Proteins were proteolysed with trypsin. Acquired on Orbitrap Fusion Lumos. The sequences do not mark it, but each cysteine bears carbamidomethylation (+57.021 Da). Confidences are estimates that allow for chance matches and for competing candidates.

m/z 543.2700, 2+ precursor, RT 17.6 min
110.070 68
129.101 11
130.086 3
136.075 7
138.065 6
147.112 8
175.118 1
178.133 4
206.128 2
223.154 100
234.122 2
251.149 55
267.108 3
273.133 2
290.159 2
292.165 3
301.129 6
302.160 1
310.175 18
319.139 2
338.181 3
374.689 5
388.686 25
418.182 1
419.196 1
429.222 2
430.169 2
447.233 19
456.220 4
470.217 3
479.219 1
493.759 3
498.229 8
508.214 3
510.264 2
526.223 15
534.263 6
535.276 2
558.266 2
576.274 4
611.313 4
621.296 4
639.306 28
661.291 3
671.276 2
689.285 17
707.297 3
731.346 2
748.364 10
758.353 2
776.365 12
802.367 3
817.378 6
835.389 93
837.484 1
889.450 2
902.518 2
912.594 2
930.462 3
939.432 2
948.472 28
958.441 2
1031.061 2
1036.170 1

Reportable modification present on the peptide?
None to report.

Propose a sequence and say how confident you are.
HISTAEHYK
Probability: 99%

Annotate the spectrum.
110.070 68 H immonium
129.101 11 y1-H2O
130.086 3 y1-NH3
136.075 7 Y immonium
138.065 6 ?
147.112 8 y1
175.118 1 ?
178.133 4 ?
206.128 2 ?
223.154 100 a2
234.122 2 ?
251.149 55 b2
267.108 3 EH internal
273.133 2 HY-CO internal
290.159 2 ?
292.165 3 y2-H2O
301.129 6 HY internal
302.160 1 ?
310.175 18 y2
319.139 2 ?
338.181 3 b3
374.689 5 ?
388.686 25 b7²⁺
418.182 1 ?
419.196 1 ?
429.222 2 y3-H2O
430.169 2 EHY internal
447.233 19 y3
456.220 4 ?
470.217 3 b8²⁺
479.219 1 ?
493.759 3 ?
498.229 8 ?
508.214 3 ?
510.264 2 b5
526.223 15 ?
534.263 6 p-H2O²⁺
535.276 2 ?
558.266 2 y4-H2O
576.274 4 y4
611.313 4 a6
621.296 4 b6-H2O
639.306 28 b6
661.291 3 ?
671.276 2 ?
689.285 17 ?
707.297 3 ?
731.346 2 ?
748.364 10 y6
758.353 2 b7-H2O
776.365 12 b7
802.367 3 ?
817.378 6 y7-H2O
835.389 93 y7
837.484 1 ?
889.450 2 ?
902.518 2 ?
912.594 2 ?
930.462 3 y8-H2O
939.432 2 b8
948.472 28 y8
958.441 2 ?
1031.061 2 ?
1036.170 1 ?

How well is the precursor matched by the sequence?
The theoretical m/z is 543.2724, which gives an error of -4.3 ppm.